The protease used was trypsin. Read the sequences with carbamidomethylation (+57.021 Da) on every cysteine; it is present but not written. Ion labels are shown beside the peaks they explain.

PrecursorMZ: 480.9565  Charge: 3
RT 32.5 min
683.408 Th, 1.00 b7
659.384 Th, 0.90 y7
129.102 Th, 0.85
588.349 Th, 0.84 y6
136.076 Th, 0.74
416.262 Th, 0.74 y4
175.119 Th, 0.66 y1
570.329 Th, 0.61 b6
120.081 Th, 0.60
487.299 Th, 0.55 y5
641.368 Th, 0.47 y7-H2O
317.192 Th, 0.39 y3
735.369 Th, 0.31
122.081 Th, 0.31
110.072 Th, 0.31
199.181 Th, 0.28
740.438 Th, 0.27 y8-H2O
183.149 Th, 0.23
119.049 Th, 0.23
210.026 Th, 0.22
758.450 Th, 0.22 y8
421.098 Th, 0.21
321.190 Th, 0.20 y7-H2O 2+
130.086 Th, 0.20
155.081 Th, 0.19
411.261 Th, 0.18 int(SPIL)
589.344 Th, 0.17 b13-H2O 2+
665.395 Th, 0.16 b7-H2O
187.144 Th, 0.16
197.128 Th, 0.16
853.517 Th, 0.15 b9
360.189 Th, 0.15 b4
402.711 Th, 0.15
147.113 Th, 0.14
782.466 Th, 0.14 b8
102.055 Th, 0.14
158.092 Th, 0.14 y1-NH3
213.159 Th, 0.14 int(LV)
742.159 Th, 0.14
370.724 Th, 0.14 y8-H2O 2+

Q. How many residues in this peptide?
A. Peptide length = 15 residues.

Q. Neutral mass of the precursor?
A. The expression (m/z − 1.00728) × 3 evaluates to 1439.848 Da.

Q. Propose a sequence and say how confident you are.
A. SGKSPILVATAVAAR
Certainty: 0.99

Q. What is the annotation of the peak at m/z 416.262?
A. The annotation at m/z 416.262 is y4, which stands for the last 4 residues (VAAR), charge 1+.